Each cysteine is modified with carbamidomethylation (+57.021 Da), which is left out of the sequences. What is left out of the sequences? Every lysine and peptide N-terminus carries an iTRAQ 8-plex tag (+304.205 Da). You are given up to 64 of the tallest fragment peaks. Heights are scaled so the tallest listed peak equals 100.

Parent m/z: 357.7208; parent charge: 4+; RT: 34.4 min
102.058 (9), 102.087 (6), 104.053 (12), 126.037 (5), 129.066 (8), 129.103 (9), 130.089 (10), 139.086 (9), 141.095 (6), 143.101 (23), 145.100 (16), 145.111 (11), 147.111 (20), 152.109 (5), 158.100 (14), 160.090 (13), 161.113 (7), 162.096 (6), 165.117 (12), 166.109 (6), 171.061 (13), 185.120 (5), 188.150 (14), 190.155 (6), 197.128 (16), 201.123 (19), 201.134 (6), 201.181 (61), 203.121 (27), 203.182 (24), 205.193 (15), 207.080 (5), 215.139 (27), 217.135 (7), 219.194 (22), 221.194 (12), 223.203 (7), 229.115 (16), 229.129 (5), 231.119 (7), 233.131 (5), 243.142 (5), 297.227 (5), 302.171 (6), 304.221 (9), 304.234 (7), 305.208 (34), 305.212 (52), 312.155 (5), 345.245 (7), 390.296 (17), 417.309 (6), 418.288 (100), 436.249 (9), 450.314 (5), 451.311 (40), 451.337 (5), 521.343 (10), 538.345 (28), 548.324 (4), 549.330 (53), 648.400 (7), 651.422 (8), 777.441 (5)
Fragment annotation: b1 (418.288), b2 (549.330), y1 (451.311), intact tag (305.208), y2 (538.345), a1 (390.296), immonium M (104.053), a2 (521.343), y3 (651.422), b3 (648.400), b4 (777.441)
Peptide: LMVELSK
Reliability: leaning, 70%
Also possible: MLVELSK - doubtful, 15%
Observed mass: 1426.854 Da

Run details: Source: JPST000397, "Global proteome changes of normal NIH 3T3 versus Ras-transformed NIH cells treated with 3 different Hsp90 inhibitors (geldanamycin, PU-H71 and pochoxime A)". In terms of species, the sample is from Mus musculus. Sample conditions: material: cultured fibroblast cells; time: 24 h treatment; medium: DMEM with 10% fetal bovine serum; mixed in run: normal NIH-3T3 and Ras-transformed NIH-3T3 cells treated with vehicle (DMSO), geldanamycin, PU-H71 or pochoxime A. The proteins were cleaved with trypsin. For these measurements the instrument was TripleTOF 5600.